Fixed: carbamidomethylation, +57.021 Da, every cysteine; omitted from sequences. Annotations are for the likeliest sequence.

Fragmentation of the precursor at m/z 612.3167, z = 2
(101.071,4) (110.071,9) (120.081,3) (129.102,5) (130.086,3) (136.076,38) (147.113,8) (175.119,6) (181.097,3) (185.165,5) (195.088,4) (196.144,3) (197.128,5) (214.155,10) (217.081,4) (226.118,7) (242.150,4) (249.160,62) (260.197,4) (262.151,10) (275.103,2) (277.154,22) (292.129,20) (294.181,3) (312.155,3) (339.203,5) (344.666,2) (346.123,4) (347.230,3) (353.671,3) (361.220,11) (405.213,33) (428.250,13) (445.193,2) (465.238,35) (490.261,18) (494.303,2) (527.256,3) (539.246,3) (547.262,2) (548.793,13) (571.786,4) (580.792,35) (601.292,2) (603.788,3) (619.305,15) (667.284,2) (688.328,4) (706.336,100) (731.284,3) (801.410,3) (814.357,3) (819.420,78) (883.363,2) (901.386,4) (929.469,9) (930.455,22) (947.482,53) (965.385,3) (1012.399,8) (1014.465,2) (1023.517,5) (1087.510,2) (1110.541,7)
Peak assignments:
| m/z | ion |
|---|---|
| 101.071 | Q immonium |
| 136.076 | Y immonium |
| 175.119 | y1 |
| 214.155 | int. QI-CO |
| 217.081 | int. SE |
| 242.150 | int. QI |
| 249.160 | a2 |
| 262.151 | y2 |
| 277.154 | b2 |
| 292.129 | int. YQ |
| 344.666 | y6-H2O++ |
| 346.123 | int. SEE |
| 353.671 | y6++ |
| 361.220 | y3 |
| 405.213 | b3 |
| 445.193 | int. SEEV |
| 465.238 | y8-H2O++ |
| 490.261 | y4 |
| 547.262 | y9-NH3++ |
| 601.292 | y5-H2O |
| 619.305 | y5 |
| 688.328 | y6-H2O |
| 706.336 | y6 |
| 801.410 | y7-H2O |
| 819.420 | y7 |
| 929.469 | y8-H2O |
| 930.455 | y8-NH3 |
| 947.482 | y8 |
| 1110.541 | y9 |
Interpretation: LYQISEEVSR - 0.99
Elemental formula: C53H86N14O19; Precursor mass error: -0.4 ppm; Explained intensity: 76%; Neutral mass: 1222.619 Da; Order not shown by the fragments: none

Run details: Sample conditions: run type: standard. For these spectra the fragmentation method was HCD. Material: synthetic peptides.